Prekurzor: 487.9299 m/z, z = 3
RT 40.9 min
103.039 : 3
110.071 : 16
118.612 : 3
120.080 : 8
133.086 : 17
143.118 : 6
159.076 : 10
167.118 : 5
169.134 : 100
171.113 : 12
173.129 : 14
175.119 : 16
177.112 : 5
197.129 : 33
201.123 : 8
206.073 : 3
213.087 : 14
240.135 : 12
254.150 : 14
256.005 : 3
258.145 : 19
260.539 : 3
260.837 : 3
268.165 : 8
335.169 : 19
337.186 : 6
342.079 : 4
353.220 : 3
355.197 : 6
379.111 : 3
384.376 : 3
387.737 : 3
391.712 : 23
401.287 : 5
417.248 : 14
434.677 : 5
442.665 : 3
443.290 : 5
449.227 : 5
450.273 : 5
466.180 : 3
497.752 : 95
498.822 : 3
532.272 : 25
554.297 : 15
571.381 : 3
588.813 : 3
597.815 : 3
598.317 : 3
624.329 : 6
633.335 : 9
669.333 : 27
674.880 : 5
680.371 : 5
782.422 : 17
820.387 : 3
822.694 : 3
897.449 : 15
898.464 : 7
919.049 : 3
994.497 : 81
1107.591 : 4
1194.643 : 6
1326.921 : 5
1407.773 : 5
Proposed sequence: PVASLPDLHDIER (prob. 0.99)
Modifications: none; Elemental formula: C64H104N18O21; Calculated mass: 1460.7623 Da; Precursor neutral mass: 1460.768 Da; Residues the ladder does not order: P1-V2, I11-E12
Annotation:
  175.12 y1
  417.25 y3
  532.27 y4
  669.33 y5
  335.17 y5++
  782.42 y6
  391.71 y6++
  897.45 y7
  449.23 y7++
  994.50 y8
  497.75 y8++
  1107.59 y9
  554.30 y9++
  597.82 y10++
  633.34 y11++
  197.13 b2
  268.17 b3
  355.20 b4
  680.37 b7
  588.81 y10-H2O++
  624.33 y11-H2O++
  337.19 b4-H2O
  450.27 b5-H2O
  169.13 a2
  143.12 internal-VA-CO
  159.08 internal-AS
  171.11 internal-VA
  173.13 internal-SL-CO
  201.12 internal-SL
  213.09 internal-PD
  240.14 internal-VAS-H2O
  258.15 internal-VAS
  110.07 imm. H
  598.32 y10++ isotope

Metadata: Source species: Homo sapiens. Dissociation method: HCD.